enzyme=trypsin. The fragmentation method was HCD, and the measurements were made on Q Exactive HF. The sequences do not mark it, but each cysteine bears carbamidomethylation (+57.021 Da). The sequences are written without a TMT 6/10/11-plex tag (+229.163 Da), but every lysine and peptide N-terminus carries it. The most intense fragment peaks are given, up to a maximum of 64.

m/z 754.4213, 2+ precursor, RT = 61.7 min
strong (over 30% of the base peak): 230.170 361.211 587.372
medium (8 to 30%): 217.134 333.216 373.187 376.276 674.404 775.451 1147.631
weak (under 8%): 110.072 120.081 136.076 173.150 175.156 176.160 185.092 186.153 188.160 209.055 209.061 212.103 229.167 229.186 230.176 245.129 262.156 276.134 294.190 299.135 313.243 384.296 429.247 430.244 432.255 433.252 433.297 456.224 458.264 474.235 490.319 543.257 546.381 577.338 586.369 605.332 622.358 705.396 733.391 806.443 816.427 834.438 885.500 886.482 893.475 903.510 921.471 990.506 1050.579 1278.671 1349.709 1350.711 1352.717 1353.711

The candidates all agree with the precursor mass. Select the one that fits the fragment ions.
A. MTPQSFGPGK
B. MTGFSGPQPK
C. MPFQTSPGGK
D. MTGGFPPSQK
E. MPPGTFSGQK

MPFQTSPGGK (C). b and y ions matched to peaks: 6 for A, 3 for B, 15 for C, 3 for D and 5 for E.

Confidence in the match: confident, 99%
Annotation:
  230.17 whole tag
  587.37 y4+
  361.21 b1+
  333.22 a1+
  674.40 y5+
  775.45 y6+
  1147.63 y9+
  376.28 y1+
  217.13 int(PF-CO)
  373.19 int(PFQ)
  733.39 b4+
  245.13 int(PF)
  490.32 y3+
  433.30 y2+
  886.48 y7-NH3+
  903.51 y7+
  605.33 b3+
  834.44 b5+
  921.47 b6+
  577.34 a3+
  120.08 immonium F
  705.40 a4+
  1050.58 y8+
  212.10 int(PGG)
  458.26 b2+
  276.13 int(FQ)
  806.44 a5+
  474.24 int(PFQT)
  893.48 a6+
  185.09 int(SP)
  816.43 b5-H2O+
  299.14 int(SPGG)
  885.50 y7-H2O+